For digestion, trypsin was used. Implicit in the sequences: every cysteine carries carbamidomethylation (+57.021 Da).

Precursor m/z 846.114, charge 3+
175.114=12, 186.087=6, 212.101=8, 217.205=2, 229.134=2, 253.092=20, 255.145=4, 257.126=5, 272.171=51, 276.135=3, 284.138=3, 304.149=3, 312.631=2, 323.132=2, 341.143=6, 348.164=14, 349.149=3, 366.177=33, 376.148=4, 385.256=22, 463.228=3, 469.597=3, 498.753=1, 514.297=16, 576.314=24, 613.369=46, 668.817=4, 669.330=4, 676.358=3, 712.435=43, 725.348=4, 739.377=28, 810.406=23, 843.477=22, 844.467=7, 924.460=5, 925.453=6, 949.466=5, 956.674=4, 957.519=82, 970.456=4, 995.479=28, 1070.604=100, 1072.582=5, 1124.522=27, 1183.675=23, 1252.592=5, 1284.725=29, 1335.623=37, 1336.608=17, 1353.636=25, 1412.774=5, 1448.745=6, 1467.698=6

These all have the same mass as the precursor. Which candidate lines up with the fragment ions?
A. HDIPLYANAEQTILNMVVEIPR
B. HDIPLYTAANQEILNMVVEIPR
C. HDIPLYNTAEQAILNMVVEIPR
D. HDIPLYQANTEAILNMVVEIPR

Candidate A, HDIPLYANAEQTILNMVVEIPR. Number of matched b and y ions: 22 for A, 15 for B, 15 for C and 15 for D.

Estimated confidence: 0.99
Interpreted peaks: 272.171 [y2] | 385.256 [y3] | 514.297 [y4] | 613.369 [y5] | 712.435 [y6] | 843.477 [y7] | 957.519 [y8] | 1070.604 [y9] | 1183.675 [y10] | 1284.725 [y11] | 1412.774 [y12] | 253.092 [b2] | 366.177 [b3] | 463.228 [b4] | 576.314 [b5] | 739.377 [b6] | 810.406 [b7] | 924.460 [b8] | 995.479 [b9] | 1124.522 [b10] | 1252.592 [b11] | 1353.636 [b12] | 255.145 [y2-17] | 348.164 [b3-18] | 1335.623 [b12-18] | 1336.608 [b12-17] | 668.817 [b12-17(2+)] | 725.348 [b13-17(2+)] | 186.087 [int AN] | 257.126 [int ANA] | 349.149 [int YAN]